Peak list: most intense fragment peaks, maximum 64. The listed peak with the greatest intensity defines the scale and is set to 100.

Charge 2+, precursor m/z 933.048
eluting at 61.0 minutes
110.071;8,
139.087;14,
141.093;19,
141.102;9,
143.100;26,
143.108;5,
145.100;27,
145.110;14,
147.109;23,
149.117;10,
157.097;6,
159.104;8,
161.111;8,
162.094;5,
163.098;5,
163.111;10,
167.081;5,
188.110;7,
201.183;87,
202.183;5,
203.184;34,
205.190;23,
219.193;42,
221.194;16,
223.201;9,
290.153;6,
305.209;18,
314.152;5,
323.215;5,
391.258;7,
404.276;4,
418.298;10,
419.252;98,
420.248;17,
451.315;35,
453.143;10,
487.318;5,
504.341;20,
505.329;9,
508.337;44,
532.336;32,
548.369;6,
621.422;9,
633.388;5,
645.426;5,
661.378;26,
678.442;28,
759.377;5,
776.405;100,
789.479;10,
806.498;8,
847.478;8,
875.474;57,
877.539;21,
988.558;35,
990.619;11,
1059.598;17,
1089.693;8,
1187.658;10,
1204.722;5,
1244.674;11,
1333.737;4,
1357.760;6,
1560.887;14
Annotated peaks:
305.21,tag ion
391.26,a1
419.25,b1
451.32,y1
504.34,a2
508.34,y2
532.34,b2
621.42,y3
633.39,a3
661.38,b3
678.44,y4
759.38,b4-17
776.41,b4
789.48,y5-17
806.50,y5
847.48,a5
875.47,b5
877.54,y6
988.56,b6
990.62,y7
1059.60,b7
1089.69,y8
1187.66,b8
1204.72,y9
1244.67,b9
1357.76,b10
Proposed peptides:
* (itraq8)-NIEDVIAQGIGK(itraq8) | 0.99
Elemental formula: C68[13C]14H141N21[15N]2O25 | Protein: Large ribosomal subunit protein P2 (RPLP2, P05387) | Protein positions: 50-61 | Precursor neutral mass: 1864.081 Da | Residues the ladder does not order: none

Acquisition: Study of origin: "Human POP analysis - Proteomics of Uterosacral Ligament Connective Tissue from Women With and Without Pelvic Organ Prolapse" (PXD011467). The origin of the sample is Homo sapiens. The proteins underwent trypsin digestion. Instrument | Q Exactive.